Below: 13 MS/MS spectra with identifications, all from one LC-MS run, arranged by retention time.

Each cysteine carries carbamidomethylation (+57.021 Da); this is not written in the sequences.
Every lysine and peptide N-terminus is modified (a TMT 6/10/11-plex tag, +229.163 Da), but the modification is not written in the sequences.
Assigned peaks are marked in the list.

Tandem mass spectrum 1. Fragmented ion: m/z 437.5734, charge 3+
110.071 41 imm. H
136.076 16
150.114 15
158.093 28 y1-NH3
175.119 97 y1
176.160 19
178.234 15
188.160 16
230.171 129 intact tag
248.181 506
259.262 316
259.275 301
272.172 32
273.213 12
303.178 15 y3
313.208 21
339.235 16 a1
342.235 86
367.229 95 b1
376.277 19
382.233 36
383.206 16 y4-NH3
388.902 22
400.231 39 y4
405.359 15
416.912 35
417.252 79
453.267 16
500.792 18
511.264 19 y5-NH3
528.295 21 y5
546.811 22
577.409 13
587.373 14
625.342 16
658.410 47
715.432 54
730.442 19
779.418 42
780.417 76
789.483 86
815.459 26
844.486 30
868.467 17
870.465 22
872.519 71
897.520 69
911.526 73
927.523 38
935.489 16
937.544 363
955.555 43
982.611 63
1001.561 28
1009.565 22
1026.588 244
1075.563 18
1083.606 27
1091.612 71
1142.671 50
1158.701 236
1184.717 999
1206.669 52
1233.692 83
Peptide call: HISTDQPAGR
Posterior probability: 0.90
Modified residues: only the fixed ones | Elemental formula: C52[13C]4H92N17[15N]O18 | Calculated monoisotopic mass: 1309.6942 Da | Mass error: +3.2 ppm | Source protein: GTP cyclohydrolase 1 type 2 homolog (yqfO, P54472) | Protein positions: 78-87 | Measured neutral mass: 1309.698 Da

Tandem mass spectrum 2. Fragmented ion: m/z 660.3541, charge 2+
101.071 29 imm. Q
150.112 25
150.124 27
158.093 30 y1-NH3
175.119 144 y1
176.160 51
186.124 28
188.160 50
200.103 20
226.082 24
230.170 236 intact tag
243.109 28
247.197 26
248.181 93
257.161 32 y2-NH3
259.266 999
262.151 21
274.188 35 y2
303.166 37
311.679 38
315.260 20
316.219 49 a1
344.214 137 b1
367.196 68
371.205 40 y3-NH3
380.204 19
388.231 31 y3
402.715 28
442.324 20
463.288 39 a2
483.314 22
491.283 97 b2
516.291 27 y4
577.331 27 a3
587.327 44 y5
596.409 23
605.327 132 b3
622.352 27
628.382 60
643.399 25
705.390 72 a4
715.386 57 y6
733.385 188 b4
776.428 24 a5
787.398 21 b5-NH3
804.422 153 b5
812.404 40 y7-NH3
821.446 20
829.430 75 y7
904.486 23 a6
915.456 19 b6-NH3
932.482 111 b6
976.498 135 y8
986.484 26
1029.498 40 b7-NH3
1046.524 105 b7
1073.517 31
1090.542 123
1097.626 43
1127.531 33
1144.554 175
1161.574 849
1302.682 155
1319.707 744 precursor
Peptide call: NFNQAQNVR
Posterior probability: 0.99
Modified residues: only the fixed ones | Elemental formula: C53[13C]4H91N18[15N]O17 | Calculated monoisotopic mass: 1318.6945 Da | Mass error: -0.6 ppm | Source protein: Transcription termination/antitermination protein NusA (nusA, P32727) | Protein positions: 38-46 | Measured neutral mass: 1318.694 Da

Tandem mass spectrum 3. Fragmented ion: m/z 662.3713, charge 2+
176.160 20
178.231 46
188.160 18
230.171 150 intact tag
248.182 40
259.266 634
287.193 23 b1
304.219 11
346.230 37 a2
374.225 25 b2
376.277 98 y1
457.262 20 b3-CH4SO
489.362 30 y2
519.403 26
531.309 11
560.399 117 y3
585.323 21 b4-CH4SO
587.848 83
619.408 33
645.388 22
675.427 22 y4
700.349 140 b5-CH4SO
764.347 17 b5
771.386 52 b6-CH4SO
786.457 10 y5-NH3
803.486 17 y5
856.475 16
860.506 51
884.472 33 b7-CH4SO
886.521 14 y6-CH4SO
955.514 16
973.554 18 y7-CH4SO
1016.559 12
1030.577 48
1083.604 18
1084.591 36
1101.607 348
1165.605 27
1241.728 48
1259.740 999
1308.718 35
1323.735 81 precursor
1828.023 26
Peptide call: GSM[+15.9949]QDALK
Posterior probability: 0.90
Modified residues: oxidation on M3 | Elemental formula: C50[13C]8H100N12[15N]2O18S | Calculated monoisotopic mass: 1322.7270 Da | Mass error: +0.8 ppm | Source protein: Uncharacterized protein YurZ (yurZ, O32166) | Protein positions: 11-18 | Measured neutral mass: 1322.728 Da

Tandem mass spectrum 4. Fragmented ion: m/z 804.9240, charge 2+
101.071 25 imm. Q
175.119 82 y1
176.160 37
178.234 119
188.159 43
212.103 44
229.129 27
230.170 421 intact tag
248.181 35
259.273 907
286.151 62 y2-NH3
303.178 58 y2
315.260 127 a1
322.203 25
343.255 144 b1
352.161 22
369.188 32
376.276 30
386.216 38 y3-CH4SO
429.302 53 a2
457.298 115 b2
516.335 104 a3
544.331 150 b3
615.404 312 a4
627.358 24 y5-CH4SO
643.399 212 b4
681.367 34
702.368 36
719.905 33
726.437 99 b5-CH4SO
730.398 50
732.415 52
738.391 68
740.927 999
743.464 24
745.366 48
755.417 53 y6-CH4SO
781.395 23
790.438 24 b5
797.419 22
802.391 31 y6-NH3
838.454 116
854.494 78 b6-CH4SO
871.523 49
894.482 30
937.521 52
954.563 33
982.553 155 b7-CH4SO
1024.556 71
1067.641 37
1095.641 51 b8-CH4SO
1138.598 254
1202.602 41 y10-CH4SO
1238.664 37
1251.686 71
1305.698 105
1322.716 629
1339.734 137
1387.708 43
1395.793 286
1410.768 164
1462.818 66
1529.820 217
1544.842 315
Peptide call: LNSVM[+15.9949]QQLM[+15.9949]QR
Posterior probability: 0.90
Modified residues: oxidation on M5 and oxidation on M9 | Elemental formula: C63[13C]4H118N19[15N]O21S2 | Calculated monoisotopic mass: 1607.8326 Da | Mass error: +0.5 ppm | Source protein: Surfactin synthase subunit 1 (srfAA, P27206) | Protein positions: 2140-2150 | Measured neutral mass: 1607.833 Da

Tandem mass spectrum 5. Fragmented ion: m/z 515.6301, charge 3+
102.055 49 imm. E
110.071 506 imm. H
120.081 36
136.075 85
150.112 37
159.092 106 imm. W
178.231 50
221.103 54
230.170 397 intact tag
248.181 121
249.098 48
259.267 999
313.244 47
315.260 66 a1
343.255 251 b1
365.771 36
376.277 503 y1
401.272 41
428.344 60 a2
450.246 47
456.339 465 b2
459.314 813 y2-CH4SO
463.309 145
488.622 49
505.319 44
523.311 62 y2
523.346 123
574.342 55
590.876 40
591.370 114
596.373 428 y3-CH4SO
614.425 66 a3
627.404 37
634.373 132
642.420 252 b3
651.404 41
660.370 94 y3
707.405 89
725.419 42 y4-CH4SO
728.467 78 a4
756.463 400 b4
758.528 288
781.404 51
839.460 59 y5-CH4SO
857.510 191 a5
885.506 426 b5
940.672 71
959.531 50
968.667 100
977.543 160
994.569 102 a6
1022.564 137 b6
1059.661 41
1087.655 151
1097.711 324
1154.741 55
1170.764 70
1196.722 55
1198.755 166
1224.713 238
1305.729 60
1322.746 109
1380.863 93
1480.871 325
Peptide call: LIWNEHM[+15.9949]K
Posterior probability: 0.90
Modified residues: oxidation on M7 | Elemental formula: C65[13C]8H115N15[15N]2O17S | Calculated monoisotopic mass: 1543.8587 Da | Mass error: +6.3 ppm | Source protein: ABC transporter permease (ydbK, A0A0C3KLT5) | Protein positions: 4-11 | Measured neutral mass: 1543.868 Da

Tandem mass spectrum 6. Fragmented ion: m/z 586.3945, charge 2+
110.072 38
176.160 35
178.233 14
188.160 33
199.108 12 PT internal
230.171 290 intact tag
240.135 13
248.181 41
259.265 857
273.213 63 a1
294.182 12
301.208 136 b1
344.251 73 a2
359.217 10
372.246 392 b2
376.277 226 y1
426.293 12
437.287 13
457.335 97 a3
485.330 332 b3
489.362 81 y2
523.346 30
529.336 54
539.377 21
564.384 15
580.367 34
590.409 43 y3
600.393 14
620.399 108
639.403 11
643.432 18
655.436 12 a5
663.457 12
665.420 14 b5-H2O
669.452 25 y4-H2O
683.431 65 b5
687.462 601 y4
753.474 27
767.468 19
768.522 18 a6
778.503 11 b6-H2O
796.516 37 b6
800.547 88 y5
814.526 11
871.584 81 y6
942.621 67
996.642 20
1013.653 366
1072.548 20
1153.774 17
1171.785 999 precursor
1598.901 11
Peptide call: AALPTIK
Posterior probability: 0.99
Modified residues: only the fixed ones | Elemental formula: C49[13C]8H100N10[15N]2O13 | Calculated monoisotopic mass: 1170.7742 Da | Mass error: +0.2 ppm | Source protein: Phosphoglycerate kinase (pgk, P40924) | Protein positions: 39-45 | Measured neutral mass: 1170.774 Da

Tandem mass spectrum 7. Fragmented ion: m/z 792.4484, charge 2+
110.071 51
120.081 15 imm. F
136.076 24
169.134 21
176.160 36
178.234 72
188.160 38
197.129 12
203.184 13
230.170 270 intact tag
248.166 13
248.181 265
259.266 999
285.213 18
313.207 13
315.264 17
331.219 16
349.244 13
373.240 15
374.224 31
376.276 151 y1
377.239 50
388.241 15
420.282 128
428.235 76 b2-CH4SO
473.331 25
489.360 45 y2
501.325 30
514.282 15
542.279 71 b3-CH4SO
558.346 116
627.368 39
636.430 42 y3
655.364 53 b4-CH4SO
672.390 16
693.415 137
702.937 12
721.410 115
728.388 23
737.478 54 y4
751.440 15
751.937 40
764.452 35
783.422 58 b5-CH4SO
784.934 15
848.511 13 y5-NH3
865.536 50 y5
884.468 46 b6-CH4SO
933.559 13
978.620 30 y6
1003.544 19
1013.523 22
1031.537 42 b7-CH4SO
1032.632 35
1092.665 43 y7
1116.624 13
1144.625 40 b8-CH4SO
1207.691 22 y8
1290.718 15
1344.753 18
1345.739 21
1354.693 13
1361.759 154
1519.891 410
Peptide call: M[+15.9949]DNIQTFIK
Posterior probability: 0.90
Modified residues: oxidation on M1 | Elemental formula: C65[13C]8H120N14[15N]2O20S | Calculated monoisotopic mass: 1582.8795 Da | Mass error: +1.8 ppm | Source protein: Transcription-repair-coupling factor (mfd, P37474) | Protein positions: 1-9 | Measured neutral mass: 1582.882 Da

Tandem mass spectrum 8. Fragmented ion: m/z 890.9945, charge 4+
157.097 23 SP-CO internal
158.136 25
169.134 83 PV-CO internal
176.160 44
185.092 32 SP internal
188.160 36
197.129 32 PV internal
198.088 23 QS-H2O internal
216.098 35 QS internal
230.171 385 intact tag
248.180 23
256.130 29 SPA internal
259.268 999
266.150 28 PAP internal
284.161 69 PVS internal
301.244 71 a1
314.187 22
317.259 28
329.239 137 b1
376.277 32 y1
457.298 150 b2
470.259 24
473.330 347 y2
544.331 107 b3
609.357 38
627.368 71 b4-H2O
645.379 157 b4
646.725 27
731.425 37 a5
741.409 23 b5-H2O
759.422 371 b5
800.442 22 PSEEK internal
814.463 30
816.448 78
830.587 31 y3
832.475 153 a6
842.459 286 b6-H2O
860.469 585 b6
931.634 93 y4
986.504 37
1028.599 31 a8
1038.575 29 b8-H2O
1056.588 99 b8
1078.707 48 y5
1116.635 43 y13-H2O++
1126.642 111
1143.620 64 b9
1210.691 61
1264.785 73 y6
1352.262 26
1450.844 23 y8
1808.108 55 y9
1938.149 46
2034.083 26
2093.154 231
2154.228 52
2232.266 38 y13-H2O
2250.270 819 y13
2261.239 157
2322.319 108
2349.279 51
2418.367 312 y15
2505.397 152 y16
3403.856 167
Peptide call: VQSTNTPVSPAPSEEKGEWFTKPK
Posterior probability: 0.90
Modified residues: only the fixed ones | Elemental formula: C150[13C]16H262N34[15N]4O47 | Calculated monoisotopic mass: 3559.9698 Da | Mass error: -5.9 ppm | Source protein: Ribonuclease R (rnr, O32231) | Protein positions: 736-759 | Measured neutral mass: 3559.949 Da

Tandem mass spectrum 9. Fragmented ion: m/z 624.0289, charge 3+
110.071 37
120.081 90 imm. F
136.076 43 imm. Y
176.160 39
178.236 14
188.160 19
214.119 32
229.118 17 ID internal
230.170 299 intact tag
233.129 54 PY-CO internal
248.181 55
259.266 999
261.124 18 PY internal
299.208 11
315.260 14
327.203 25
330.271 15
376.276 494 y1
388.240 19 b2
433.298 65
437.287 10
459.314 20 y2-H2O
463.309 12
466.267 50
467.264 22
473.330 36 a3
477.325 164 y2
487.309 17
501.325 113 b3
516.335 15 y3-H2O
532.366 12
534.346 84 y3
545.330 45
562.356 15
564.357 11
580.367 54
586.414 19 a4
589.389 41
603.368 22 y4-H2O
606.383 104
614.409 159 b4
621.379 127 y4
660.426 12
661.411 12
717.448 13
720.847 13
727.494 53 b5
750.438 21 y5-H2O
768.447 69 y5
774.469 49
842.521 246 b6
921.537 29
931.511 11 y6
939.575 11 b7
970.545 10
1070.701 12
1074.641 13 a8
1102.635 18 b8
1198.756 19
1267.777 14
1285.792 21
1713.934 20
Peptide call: TGLLIDPYFSGTK
Posterior probability: 0.99
Modified residues: only the fixed ones | Elemental formula: C82[13C]8H142N16[15N]2O24 | Calculated monoisotopic mass: 1869.0653 Da | Mass error: -0.3 ppm | Source protein: Glycerol kinase (glpK, P18157) | Protein positions: 127-139 | Measured neutral mass: 1869.065 Da

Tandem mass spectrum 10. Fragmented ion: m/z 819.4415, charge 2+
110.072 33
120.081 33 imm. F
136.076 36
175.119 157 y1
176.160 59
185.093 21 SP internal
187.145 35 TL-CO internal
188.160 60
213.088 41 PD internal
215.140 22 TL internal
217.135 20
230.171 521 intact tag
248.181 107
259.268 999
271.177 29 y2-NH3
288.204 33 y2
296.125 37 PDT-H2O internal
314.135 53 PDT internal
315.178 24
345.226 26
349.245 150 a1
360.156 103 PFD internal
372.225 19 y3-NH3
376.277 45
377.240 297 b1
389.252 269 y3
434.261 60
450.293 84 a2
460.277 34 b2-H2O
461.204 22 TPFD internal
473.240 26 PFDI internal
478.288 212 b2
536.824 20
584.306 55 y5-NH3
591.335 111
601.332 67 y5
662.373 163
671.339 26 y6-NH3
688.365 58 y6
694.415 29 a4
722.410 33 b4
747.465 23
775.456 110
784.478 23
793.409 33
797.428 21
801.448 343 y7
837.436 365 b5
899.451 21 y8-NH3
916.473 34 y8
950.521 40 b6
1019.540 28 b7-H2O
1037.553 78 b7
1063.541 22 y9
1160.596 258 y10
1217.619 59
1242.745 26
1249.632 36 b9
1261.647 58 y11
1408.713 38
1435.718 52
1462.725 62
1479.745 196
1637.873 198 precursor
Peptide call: FTPFDISPDTLR
Posterior probability: 0.99
Modified residues: only the fixed ones | Elemental formula: C73[13C]4H117N16[15N]O22 | Calculated monoisotopic mass: 1636.8664 Da | Mass error: +1.3 ppm | Source protein: Endospore coat-associated protein YheC (yheC, O07544) | Protein positions: 35-46 | Measured neutral mass: 1636.868 Da

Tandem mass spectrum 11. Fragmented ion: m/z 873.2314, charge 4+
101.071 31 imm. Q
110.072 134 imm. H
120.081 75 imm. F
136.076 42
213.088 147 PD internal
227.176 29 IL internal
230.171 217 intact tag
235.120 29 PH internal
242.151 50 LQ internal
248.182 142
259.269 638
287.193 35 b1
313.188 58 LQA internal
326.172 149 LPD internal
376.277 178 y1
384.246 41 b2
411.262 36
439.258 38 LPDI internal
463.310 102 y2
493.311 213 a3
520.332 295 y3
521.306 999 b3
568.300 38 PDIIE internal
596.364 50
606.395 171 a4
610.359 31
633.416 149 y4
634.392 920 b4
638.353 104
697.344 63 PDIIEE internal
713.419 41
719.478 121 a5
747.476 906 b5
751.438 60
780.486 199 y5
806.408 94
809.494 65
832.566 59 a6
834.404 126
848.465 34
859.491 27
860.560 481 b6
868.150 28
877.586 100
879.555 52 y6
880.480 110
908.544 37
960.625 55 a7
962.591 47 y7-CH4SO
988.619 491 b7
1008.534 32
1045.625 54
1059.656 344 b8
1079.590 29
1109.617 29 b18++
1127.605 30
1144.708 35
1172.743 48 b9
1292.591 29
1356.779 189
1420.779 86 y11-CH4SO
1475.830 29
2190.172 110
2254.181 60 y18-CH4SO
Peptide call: GPHILLQALPDIIEEHPDVM[+15.9949]M[+15.9949]VFIGSK
Posterior probability: 0.99
Modified residues: oxidation on M20 and oxidation on M21 | Elemental formula: C153[13C]8H259N35[15N]2O44S2 | Calculated monoisotopic mass: 3488.8817 Da | Mass error: +4.2 ppm | Source protein: Spore coat protein SA (cotSA, P46915) | Protein positions: 205-231 | Measured neutral mass: 3488.896 Da

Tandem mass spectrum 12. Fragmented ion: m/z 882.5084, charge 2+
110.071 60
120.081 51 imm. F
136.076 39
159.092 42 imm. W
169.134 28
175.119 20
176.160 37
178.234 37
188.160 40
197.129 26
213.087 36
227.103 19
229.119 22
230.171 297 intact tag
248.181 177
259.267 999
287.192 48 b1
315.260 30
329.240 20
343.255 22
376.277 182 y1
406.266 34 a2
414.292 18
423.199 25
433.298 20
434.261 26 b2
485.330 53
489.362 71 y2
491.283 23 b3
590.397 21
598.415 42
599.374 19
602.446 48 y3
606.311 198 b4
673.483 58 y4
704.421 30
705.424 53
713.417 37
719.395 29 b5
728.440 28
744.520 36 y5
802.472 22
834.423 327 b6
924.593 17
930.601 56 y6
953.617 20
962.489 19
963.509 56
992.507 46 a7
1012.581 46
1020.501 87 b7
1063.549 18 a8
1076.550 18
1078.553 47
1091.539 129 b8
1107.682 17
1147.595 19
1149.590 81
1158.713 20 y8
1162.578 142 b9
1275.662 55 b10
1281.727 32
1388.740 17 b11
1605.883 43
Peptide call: GFGDLDWAALIK
Posterior probability: 0.99
Modified residues: only the fixed ones | Elemental formula: C78[13C]8H132N16[15N]2O21 | Calculated monoisotopic mass: 1763.0024 Da | Mass error: -0.1 ppm | Source protein: Uncharacterized oxidoreductase YfjR (yfjR, O34969) | Protein positions: 272-283 | Measured neutral mass: 1763.002 Da

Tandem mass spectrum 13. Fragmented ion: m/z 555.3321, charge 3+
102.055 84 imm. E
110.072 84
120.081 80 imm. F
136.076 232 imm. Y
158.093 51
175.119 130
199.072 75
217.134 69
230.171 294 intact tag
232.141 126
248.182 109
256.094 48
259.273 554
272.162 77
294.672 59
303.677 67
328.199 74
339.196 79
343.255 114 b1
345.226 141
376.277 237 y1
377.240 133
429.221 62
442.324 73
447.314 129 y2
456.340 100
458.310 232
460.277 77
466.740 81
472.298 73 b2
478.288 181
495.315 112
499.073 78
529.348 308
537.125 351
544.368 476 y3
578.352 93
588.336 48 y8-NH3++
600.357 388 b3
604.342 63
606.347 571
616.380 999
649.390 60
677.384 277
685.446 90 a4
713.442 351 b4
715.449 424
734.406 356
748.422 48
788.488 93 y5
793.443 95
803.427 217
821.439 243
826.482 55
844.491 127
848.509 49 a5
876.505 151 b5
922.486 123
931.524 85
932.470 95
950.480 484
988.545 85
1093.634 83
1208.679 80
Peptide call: IEQLYPFPAK
Posterior probability: 0.99
Modified residues: only the fixed ones | Elemental formula: C75[13C]8H128N14[15N]2O19 | Calculated monoisotopic mass: 1662.9751 Da | Mass error: -0.4 ppm | Source protein: 2-oxoglutarate dehydrogenase E1 component (odhA, P23129) | Protein positions: 855-864 | Measured neutral mass: 1662.974 Da

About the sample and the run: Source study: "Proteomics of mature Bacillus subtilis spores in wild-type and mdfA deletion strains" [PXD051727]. Sampled organism(s): Bacillus subtilis PY79. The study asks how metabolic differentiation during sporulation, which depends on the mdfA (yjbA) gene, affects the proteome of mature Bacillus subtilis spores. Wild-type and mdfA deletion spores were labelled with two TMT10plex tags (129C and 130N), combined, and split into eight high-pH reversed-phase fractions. Sample conditions: strain: PY79; material: mature spores; extract: high pH reversed-phase peptide fraction; fraction: 6. The proteins were cleaved with trypsin. The mass spectrometer was Orbitrap Fusion.